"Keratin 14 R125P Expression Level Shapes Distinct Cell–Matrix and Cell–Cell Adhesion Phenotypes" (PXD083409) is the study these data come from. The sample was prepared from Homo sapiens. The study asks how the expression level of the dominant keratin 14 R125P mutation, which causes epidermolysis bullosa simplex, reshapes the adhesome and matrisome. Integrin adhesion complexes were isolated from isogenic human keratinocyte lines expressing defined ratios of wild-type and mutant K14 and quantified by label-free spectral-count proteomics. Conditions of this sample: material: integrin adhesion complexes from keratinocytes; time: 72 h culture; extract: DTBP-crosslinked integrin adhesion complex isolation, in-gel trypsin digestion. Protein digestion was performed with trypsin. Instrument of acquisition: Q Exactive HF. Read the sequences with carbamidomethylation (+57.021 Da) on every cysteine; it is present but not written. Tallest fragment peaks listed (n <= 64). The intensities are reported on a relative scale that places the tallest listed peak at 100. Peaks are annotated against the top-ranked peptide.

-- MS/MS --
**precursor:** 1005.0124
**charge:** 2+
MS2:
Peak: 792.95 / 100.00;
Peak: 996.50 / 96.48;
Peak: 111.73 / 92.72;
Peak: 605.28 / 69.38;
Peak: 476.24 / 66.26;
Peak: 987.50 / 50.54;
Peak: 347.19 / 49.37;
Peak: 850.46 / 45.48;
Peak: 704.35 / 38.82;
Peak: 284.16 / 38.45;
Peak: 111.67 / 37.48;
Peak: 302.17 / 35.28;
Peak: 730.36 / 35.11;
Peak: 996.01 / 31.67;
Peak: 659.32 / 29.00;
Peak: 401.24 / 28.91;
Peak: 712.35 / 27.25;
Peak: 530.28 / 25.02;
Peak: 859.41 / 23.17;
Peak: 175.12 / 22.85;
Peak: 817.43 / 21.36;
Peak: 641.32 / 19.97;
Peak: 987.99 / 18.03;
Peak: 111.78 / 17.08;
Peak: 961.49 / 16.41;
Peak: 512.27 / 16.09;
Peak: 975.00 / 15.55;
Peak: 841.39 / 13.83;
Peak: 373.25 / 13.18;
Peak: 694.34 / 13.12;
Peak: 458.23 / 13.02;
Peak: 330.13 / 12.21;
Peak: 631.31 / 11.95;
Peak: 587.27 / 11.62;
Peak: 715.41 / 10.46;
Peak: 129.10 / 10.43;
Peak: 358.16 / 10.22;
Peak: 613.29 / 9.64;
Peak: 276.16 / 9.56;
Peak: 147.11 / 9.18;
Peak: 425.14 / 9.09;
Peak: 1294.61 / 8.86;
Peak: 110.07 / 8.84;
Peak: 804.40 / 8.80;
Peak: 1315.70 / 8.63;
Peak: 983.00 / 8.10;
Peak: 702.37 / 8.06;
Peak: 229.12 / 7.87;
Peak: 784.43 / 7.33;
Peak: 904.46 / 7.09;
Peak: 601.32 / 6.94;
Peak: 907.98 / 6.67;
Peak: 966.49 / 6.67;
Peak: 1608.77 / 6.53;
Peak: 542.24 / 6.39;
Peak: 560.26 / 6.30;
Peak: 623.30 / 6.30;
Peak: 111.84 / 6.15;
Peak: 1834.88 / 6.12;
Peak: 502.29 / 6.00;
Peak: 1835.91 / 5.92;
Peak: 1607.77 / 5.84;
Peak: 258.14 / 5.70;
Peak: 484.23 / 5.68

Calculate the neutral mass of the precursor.
2008.010 Da, the result of (m/z minus 1.00728) times 2.

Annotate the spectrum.
y1 +R: 175.12
y6: 715.41
y10++: 601.32
y11 +N: 1315.70
y13++ +LR: 792.95
y14++ +D: 850.46
y15++ +D: 907.98
b4: 425.14
b6 +LR: 694.34
b11: 1294.61
b12++ +I: 704.35
b14 +AE: 1607.77
b14++: 804.40
b16 +IN: 1834.88
y13-NH3++: 784.43
parent-H2O++: 996.01
parent-NH3++: 996.50
Imm-H: 110.07
b14 isotope: 1608.77

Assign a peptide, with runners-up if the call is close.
{"HGDDLRNTKQEIAEINR": "firm, 99%"}

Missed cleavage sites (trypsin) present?
Missed after R6 and K9; count 2.